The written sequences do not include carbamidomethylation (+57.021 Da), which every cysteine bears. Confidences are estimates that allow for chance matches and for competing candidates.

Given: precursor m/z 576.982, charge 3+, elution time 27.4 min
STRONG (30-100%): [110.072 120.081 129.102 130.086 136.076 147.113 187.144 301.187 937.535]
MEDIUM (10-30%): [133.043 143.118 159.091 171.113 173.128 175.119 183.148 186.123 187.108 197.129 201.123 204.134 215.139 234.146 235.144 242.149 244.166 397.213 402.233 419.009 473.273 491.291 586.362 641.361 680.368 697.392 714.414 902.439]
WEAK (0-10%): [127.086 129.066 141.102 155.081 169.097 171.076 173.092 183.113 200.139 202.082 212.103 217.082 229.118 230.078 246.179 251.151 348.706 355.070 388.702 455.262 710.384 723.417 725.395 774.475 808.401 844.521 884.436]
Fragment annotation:
* 147.113 = y1
* 204.134 = y2
* 301.187 = y3
* 402.233 = y4
* 473.273 = y5
* 714.414 = y7
* 641.361 = b6
* 902.439 = b8
* 129.102 = y1-H2O
* 130.086 = y1-NH3
* 186.123 = y2-H2O
* 187.108 = y2-NH3
* 455.262 = y5-H2O
* 697.392 = y7-NH3
* 348.706 = y7-H2O^2+
* 884.436 = b8-H2O
* 133.043 = imm. C(cam)
Putative peptide: KPLTSNCTIQIATPGK
Probability: 99%
Alternatives: none
Modifications: only the fixed ones; Chemical formula: C74H129N21O24S; Theoretical neutral mass: 1727.9240 Da; Share of listed intensity explained: 37%; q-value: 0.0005; Precursor neutral mass: 1727.924 Da

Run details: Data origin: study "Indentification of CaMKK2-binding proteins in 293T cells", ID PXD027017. Derived from Homo sapiens. Recorded for this sample: strain: HEK293T; material: cells; genotype: overexpression of Flag-CaMKK2; treatment: pull-down with bait Flag-CaMKK2; extract: anti-Flag immunoprecipitate. Digestion: trypsin. Fragmentation was carried out by HCD, with Q Exactive as the instrument.